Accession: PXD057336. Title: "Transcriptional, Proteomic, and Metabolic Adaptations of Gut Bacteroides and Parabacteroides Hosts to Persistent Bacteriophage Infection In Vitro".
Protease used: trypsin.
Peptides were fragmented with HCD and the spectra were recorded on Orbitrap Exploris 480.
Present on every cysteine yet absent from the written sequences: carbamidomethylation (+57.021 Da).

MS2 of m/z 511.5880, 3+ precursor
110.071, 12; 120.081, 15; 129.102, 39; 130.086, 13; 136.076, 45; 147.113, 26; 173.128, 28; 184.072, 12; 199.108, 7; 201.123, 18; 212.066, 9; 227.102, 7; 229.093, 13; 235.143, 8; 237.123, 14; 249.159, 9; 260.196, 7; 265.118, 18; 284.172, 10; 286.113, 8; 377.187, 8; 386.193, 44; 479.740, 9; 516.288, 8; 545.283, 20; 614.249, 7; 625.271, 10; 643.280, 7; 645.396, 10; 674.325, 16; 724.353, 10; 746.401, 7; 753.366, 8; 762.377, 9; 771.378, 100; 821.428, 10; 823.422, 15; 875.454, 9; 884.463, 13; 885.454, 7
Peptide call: NNGVTYLPEGGFHK [high, 99%]
Mods: none
Calculated mass: 1531.7419 Da
Precursor error: +0.1 ppm
Cleavages seen: 8 of 13
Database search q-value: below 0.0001
Interpreted peaks: {"Imm-H": 110.071, "Imm-F": 120.081, "y(1)-H2O": 129.102, "y(1)-NH3": 130.086, "Imm-Y": 136.076, "y(1)": 147.113, "int(VT-CO)": 173.128, "int(PE-CO)": 199.108, "int(VT)": 201.123, "b(2)-NH3": 212.066, "int(PE)": 227.102, "b(2)": 229.093, "int(TY-CO)": 237.123, "int(TY)": 265.118, "y(2)": 284.172, "b(3)": 286.113, "y(7)-H2O^2": 377.187, "y(7)^2": 386.193, "y(5)": 545.283, "int(PEGGFH)": 625.271, "y(6)": 674.325, "y(7)-H2O": 753.366, "b(7)": 762.377, "y(7)": 771.378, "y(8)": 884.463}